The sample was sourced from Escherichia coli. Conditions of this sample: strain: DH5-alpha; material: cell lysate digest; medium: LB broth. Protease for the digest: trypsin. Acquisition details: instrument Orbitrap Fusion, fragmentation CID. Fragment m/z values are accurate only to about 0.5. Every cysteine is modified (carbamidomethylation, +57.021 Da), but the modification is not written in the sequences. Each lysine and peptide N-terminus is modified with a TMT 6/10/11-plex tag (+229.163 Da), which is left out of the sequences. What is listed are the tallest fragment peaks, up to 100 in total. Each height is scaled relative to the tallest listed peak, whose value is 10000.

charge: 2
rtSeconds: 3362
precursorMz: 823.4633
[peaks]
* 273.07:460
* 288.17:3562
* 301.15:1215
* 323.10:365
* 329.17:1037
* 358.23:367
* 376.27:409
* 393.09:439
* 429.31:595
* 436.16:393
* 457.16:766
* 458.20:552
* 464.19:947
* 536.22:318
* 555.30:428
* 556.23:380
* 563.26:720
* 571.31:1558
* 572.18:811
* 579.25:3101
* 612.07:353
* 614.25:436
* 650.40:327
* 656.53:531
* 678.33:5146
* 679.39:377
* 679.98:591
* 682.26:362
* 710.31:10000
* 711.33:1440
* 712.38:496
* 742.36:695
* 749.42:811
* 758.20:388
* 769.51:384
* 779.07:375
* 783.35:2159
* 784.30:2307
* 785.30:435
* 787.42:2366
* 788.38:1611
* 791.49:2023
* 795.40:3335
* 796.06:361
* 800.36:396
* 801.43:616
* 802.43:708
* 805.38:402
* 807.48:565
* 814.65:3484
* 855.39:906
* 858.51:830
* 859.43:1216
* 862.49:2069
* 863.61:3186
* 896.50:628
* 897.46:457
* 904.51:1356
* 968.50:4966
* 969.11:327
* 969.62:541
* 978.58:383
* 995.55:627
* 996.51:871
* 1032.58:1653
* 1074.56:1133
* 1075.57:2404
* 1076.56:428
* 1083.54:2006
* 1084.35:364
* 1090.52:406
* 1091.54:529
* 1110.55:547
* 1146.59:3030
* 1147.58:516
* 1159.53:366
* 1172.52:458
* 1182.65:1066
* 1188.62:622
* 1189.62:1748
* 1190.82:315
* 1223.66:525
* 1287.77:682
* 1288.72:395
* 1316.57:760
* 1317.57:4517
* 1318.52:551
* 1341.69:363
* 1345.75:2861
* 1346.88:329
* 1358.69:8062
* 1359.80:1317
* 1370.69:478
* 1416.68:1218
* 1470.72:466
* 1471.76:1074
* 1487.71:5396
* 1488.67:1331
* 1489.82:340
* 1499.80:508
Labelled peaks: b10 at 1358.69, b4 at 678.33, y8 at 968.50, y2 at 288.17, precursor-18^2 at 814.65, b8 at 1146.59, y11 at 1345.75, b5 at 791.49, y9 at 1083.54, b7 at 1032.58, b6 at 904.51, b10+i at 1359.80, b1 at 301.15, b11 at 1471.76, y10 at 1182.65, b2 at 464.19, y7 at 855.39, b3 at 563.26, y6 at 742.36, b8+i at 1147.58, y5 at 614.25, a2 at 436.16, b4+i at 679.39, y9+i at 1084.35, b10-17 at 1341.69, y11+i at 1346.88, a4 at 650.40
ID: AYVDILQNPDIR
Assignment confidence: secure
PTMs: only the fixed ones
Formula: C71[13C]4H121N18[15N]O22
Precursor error: +5.0 ppm
Species: Escherichia coli
Observed mass: 1644.912 Da
Peptide ends: one end was not made by the enzyme